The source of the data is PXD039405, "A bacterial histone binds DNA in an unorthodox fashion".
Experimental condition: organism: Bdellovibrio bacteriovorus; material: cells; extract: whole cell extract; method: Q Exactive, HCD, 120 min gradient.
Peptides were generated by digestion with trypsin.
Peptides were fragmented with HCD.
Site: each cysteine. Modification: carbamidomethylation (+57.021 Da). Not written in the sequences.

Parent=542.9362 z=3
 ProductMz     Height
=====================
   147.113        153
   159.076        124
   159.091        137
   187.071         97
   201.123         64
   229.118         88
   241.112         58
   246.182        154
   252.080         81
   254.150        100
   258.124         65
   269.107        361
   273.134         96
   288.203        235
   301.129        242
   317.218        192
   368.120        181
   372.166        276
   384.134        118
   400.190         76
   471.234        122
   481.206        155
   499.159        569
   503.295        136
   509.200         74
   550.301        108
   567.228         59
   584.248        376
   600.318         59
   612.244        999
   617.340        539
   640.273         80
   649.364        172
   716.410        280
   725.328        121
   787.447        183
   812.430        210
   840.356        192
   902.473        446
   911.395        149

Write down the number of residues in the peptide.
14 residues in total.

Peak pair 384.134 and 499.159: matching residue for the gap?
The spacing comes out at 115.025. That corresponds to aspartate (D), residue mass 115.027.

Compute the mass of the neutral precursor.
Subtract 1.00728 from the m/z and multiply the result by 3: 1625.787 Da.

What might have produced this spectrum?
MHDDLIDAVNWAVK (very strong)

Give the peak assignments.
y1+ at 147.113, internal-DA-CO at 159.076, immonium W at 159.091, internal-DA at 187.071, internal-DL-CO at 201.123, internal-DL at 229.118, a2+ at 241.112, y2+ at 246.182, internal-WA at 258.124, b2+ at 269.107, internal-NW-CO at 273.134, internal-NW at 301.129, y3+ at 317.218, internal-HDD at 368.120, internal-NWA at 372.166, b3+ at 384.134, internal-AVNW at 471.234, internal-HDDL at 481.206, b4+ at 499.159, y4+ at 503.295, a5+ at 584.248, y5-NH3+ at 600.318, b5+ at 612.244, y5+ at 617.340, y6+ at 716.410, b6+ at 725.328, y7+ at 787.447, b7+ at 840.356, y8+ at 902.473, b8+ at 911.395

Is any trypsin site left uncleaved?
It has none.

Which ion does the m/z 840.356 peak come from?
The m/z 840.356 peak is b7+, meaning the first 7 residues (MHDDLID), charge 1+.

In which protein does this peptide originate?
Dipeptidyl anminopeptidase (B9G79_06675, A0A1Z3N727, Bdellovibrio bacteriovorus), residues 466 to 479.

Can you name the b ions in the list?
b2, b3, b4, b5, b6, b7 and b8.